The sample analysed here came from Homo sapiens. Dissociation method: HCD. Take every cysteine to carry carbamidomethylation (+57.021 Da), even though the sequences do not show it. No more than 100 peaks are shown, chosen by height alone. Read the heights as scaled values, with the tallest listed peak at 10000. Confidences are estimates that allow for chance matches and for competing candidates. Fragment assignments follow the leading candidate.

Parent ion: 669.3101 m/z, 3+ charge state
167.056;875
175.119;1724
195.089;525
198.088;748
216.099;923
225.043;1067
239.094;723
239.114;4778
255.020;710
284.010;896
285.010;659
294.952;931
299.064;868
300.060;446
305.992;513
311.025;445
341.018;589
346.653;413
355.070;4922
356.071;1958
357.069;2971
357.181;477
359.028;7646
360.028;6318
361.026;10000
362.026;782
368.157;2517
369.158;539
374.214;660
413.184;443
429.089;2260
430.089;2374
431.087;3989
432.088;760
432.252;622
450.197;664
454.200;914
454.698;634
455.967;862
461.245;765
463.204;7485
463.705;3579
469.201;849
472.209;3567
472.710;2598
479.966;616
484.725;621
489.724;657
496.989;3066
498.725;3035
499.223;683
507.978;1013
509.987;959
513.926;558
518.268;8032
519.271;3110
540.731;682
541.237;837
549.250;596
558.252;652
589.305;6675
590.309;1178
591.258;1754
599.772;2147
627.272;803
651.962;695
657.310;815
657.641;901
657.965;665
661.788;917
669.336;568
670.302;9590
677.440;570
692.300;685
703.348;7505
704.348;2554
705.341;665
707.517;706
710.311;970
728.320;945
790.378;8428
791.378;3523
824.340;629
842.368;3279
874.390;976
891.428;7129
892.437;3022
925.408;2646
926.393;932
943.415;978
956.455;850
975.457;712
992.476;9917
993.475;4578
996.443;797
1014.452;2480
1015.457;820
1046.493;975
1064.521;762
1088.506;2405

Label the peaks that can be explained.
175.119 (y1) | 374.214 (y3) | 461.245 (y4) | 518.268 (y5) | 589.305 (y6) | 703.348 (y7) | 790.378 (y8) | 891.428 (y9) | 992.476 (y10) | 239.114 (b2) | 368.157 (b3) | 469.201 (b4) | 627.272 (b6) | 728.320 (b7) | 842.368 (b8) | 943.415 (b9) | 472.209 (b9(2+)) | 1014.452 (b10) | 558.252 (b11(2+)) | 975.457 (y10-NH3) | 1046.493 (y11-NH3) | 710.311 (b7-H2O) | 925.408 (b9-H2O) | 926.393 (b9-NH3) | 463.204 (b9-H2O(2+)) | 996.443 (b10-H2O) | 498.725 (b10-H2O(2+)) | 549.250 (b11-H2O(2+)) | 599.772 (b12-H2O(2+)) | 198.088 (internal TN-H2O) | 216.099 (internal TN) | 369.158 (b3 13C) | 463.705 (b9-H2O(2+) 13C) | 472.710 (b9(2+) 13C) | 499.223 (b10-H2O(2+) 13C) | 519.271 (y5 13C) | 590.309 (y6 13C) | 704.348 (y7 13C) | 791.378 (y8 13C) | 892.437 (y9 13C) | 993.475 (y10 13C) | 1015.457 (b10 13C)

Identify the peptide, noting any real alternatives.
  THETGTTNTATTSNAGSAQR [0.99]

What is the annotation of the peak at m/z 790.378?
Identity of m/z 790.378: y8 - the last 8 residues (SNAGSAQR), charge 1+.

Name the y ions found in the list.
y1, y3, y4, y5, y6, y7, y8, y9 and y10.

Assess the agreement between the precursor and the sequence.
Computed m/z 669.3105, giving -0.6 ppm error.

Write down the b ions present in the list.
b2, b3, b4, b6, b7, b8, b9, b10 and b11.